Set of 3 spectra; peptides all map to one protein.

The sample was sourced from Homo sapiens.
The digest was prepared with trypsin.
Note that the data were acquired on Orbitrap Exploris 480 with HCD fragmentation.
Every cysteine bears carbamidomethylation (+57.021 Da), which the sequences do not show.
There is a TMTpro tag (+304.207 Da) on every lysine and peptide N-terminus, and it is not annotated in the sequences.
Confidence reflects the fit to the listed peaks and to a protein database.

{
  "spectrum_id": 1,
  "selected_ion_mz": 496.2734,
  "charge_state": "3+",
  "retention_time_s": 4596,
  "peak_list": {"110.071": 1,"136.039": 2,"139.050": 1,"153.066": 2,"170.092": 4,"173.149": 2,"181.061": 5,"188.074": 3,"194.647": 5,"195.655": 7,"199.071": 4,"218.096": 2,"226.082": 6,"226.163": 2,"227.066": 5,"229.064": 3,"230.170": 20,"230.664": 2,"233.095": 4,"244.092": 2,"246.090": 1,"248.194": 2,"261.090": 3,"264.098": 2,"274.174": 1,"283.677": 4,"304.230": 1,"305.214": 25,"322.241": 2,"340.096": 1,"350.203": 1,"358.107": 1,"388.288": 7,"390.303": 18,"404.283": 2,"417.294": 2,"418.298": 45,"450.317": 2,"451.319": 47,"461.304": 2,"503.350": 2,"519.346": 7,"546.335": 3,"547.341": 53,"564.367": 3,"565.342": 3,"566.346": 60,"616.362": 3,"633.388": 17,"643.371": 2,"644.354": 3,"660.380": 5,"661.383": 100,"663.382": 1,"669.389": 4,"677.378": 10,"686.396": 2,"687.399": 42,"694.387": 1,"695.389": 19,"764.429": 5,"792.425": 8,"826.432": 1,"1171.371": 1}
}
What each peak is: b3 at 661.38, y2 at 566.35, b2 at 547.34, y1 at 451.32, b1 at 418.30, cleaved tag at 305.21, y3 at 695.39, a1 at 390.30, a3 at 633.39, y3-18 at 677.38, b4 at 792.43, a2 at 519.35, internal EN-18 at 226.08, a4 at 764.43, internal ME-28 at 233.10, y2^2+ at 283.68, internal ME at 261.09, b3-17 at 644.35, internal EN at 244.09, y1^2+ at 226.16, b3-18 at 643.37, internal NM-28 at 218.10, y4 at 826.43, internal NM at 246.09
Match: IENMEDK
Match confidence: 99%
Next best: none in contention

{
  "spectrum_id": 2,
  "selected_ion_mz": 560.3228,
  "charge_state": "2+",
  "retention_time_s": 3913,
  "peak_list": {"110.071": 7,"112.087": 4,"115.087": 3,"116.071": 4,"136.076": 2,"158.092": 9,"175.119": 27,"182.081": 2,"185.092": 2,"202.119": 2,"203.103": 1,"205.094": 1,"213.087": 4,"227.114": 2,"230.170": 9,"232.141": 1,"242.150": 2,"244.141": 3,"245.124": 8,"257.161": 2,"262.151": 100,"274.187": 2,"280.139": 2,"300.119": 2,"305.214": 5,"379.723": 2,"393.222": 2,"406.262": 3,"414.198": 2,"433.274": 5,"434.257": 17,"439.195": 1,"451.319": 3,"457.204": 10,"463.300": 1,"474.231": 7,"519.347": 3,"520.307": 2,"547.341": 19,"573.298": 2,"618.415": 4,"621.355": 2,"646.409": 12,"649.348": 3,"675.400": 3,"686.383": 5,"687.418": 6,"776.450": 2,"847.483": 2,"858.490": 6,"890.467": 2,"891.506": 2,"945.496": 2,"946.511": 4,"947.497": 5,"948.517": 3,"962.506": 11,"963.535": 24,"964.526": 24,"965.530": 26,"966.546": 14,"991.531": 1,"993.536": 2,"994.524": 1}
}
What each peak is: y2 at 262.15, y1 at 175.12, b2 at 547.34, b1 at 434.26, b3 at 646.41, y4-17 at 457.20, y1-17 at 158.09, y2-17 at 245.12, y4 at 474.23, b5 at 858.49, y6 at 686.38, cleaved tag at 305.21, imm. R-17 at 112.09, internal PD at 213.09, a3 at 618.42, a1 at 406.26, y2-18 at 244.14, a2 at 519.35, internal PD-28 at 185.09, internal PDS at 300.12, y5 at 573.30
Match: ELVPDSR
Match confidence: 90%
Next best: none in contention

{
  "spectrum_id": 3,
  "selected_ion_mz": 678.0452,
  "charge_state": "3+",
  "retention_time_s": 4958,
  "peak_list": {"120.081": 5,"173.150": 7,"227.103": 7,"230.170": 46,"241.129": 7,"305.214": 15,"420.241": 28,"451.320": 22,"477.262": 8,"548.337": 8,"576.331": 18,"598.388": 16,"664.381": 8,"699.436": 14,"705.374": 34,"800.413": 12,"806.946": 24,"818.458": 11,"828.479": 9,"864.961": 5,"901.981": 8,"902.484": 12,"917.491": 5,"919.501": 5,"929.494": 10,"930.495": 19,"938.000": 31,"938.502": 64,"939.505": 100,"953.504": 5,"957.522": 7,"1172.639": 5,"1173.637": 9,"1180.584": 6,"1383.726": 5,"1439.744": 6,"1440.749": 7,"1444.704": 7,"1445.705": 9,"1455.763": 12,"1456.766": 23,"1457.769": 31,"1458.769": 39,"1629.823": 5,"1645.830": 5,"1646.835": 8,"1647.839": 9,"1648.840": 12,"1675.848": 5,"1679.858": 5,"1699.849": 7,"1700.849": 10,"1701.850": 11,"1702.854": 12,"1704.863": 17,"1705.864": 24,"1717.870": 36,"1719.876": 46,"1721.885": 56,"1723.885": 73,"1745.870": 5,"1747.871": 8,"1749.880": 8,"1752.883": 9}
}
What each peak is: y5-18 at 939.51, b4 at 705.37, b1 at 420.24, y11^2+ at 806.95, y1 at 451.32, b3 at 576.33, y2 at 598.39, cleaved tag at 305.21, y3 at 699.44, b5 at 818.46, y4 at 828.48, b2 at 477.26, a3 at 548.34, y8^2+ at 664.38, y5 at 957.52, imm. F at 120.08, b6 at 919.50
Match: DGVELTREETFK
Match confidence: 99%
Next best: none in contention

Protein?
Myosin-binding protein C, cardiac-type (MYBPC3, Q14896).

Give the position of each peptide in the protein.
DGVELTREETFK (489-500), ELVPDSR (583-589), IENMEDK (1049-1055).

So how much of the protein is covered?
2%, that is 26 of 1274 residues.